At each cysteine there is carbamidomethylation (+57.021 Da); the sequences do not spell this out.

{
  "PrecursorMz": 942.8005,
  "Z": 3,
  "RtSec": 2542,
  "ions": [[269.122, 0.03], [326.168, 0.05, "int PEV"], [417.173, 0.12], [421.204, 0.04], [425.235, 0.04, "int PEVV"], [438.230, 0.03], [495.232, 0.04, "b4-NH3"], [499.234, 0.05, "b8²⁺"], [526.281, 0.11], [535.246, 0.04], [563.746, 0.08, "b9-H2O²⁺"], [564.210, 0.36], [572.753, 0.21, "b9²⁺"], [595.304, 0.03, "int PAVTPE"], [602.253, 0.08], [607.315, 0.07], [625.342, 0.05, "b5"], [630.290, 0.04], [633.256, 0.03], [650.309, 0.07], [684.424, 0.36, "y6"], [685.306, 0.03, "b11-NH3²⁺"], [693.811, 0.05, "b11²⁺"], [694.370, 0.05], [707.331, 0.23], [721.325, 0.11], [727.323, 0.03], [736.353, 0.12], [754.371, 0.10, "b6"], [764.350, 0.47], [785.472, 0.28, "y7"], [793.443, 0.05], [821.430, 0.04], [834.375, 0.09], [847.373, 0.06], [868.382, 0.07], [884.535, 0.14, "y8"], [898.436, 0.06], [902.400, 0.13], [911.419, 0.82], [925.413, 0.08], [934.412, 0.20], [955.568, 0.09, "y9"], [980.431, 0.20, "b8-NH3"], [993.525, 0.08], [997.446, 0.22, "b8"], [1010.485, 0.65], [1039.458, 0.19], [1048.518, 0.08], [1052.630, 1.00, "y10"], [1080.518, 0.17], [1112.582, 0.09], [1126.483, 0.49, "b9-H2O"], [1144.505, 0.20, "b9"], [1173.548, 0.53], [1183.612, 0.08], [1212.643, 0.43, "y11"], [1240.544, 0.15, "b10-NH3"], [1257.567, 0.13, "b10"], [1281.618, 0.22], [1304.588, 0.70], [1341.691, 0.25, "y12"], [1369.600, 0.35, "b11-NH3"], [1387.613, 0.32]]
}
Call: QHFVLEENM[+15.9949]LEVECPAVTPEVVLK - 90%
Molecular formula: C125H200N30O40S2
Monoisotopic mass: 2825.3980 Da
Precursor error: -6.5 ppm
Intensity explained: 43%
Bonds covered: 13 of 23
Order taken from the database: Q1-L5, E7-N8, P19-K24

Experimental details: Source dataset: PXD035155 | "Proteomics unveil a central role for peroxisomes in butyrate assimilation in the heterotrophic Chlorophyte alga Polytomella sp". This sample is of Polytomella sp. SAG 198.80 origin. Recorded for this sample: strain: SAG 198.80; material: cells; medium: HAP medium with acetate (1 gC/L); time: exponential growth phase. Proteins were cut into peptides with trypsin. MS instrument: Q Exactive HF.